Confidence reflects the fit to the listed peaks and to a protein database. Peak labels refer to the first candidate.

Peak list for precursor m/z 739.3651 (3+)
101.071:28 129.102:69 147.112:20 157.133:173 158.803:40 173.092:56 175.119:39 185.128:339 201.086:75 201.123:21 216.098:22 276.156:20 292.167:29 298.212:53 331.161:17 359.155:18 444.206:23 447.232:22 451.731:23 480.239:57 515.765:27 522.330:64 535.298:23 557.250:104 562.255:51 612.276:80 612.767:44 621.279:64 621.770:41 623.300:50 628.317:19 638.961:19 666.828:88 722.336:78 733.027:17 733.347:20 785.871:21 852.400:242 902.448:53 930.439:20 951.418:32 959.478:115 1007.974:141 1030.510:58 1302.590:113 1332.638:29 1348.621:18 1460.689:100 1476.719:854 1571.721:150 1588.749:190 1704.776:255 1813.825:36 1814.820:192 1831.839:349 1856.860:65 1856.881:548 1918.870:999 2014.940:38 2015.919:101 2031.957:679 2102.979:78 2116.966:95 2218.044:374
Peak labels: 101.071 (imm(Q)) | 129.102 (y1-H2O) | 147.112 (y1) | 157.133 (a2) | 185.128 (b2) | 201.123 (int(LS)) | 216.098 (int(SQ)) | 276.156 (y2) | 298.212 (b3) | 444.206 (int(LSQN[+0.9840])) | 451.731 (y8 2+) | 480.239 (y9 2+) | 515.765 (y10 2+) | 623.300 (y13 2+) | 666.828 (y14 2+) | 722.336 (y15-NH3 2+) | 733.347 (parent-H2O 3+) | 785.871 (y16-H2O 2+) | 852.400 (y17 2+) | 902.448 (y8) | 951.418 (y19-NH3 2+) | 959.478 (y9) | 1007.974 (y20-NH3 2+) | 1030.510 (y10) | 1332.638 (y14) | 1460.689 (y15) | 1571.721 (y16-NH3) | 1588.749 (y16) | 1813.825 (y18-H2O) | 1814.820 (y18-NH3) | 1831.839 (y18) | 1918.870 (y19) | 2014.940 (y20-NH3) | 2031.957 (y20) | 2102.979 (y21)
Likeliest peptide: LALSQN[+0.9840]QQSSGAAGPTGKNEEK [favoured, 80%] or LALSQNQ[+0.9840]QSSGAAGPTGKNEEK [outside chance, 15%]
Same sequence; the site is what is uncertain.
Protein match: Luc7-like protein 3 (LUC7L3, O95232) | Residues: 107-128 | Taxon: Homo sapiens | Measured neutral mass: 2215.073 Da

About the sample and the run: The sample was sourced from Homo sapiens. The sample: strain: HCT116; material: cells; treatment: DSP crosslinking; extract: immunoprecipitation, on-bead tryptic digest. Protein cleavage by trypsin. Spectrometer: Q Exactive Plus. Charge deconvolution was applied to those fragments whose charge was readable.